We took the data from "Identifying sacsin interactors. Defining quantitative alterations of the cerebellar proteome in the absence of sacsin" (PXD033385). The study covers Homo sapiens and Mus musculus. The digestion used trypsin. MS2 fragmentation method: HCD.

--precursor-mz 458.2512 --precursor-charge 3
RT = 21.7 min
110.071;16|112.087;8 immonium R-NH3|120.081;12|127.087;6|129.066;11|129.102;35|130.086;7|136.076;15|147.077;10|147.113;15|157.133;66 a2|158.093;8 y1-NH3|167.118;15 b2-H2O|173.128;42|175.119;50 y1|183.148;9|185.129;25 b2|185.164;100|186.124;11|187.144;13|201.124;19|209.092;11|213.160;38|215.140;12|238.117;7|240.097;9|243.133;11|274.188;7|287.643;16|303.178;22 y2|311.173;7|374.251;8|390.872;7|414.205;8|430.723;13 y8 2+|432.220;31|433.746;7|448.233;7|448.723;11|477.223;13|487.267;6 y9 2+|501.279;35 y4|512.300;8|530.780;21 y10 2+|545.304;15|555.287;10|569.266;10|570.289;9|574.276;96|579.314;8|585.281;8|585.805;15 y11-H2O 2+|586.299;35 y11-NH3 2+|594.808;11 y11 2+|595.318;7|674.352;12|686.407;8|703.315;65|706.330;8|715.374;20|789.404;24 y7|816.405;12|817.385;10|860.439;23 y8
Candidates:
1. ALQSLACGKPTQR, probability 99%
Modifications: none | Molecular formula: C57H101N19O18S | Theoretical neutral mass: 1371.7293 Da | Matched intensity: 31% | Cleavages seen: 8 of 12 | Stretches of unproven order: A1-L2, C7-K9, P10-T11